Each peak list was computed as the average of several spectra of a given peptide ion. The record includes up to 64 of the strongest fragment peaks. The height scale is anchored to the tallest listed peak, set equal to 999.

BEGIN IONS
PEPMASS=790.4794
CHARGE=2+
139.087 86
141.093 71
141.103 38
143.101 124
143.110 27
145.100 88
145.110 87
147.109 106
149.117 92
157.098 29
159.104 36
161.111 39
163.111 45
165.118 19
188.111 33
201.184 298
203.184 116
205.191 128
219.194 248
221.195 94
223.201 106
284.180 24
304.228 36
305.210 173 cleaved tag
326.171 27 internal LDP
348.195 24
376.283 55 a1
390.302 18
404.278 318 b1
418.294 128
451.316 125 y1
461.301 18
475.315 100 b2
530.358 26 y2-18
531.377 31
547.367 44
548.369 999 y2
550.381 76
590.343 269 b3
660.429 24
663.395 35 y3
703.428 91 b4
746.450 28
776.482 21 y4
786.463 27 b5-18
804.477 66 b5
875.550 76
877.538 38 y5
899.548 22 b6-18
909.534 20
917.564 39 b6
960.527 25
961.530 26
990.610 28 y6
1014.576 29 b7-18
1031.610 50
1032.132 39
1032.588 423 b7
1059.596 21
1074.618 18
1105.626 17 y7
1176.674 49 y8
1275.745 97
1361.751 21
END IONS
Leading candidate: [+304.2054]-VADITLDPK[+304.2054]
Certainty: confident, 99%
Molecular formula: C57[13C]14H122N16[15N]2O21 | Backbone bonds with an ion: 8 of 8 | Organism: Escherichia coli | Order not fixed by the main ion series: none

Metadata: In terms of species, the sample is from Escherichia coli. MS/MS fragmentation: HCD.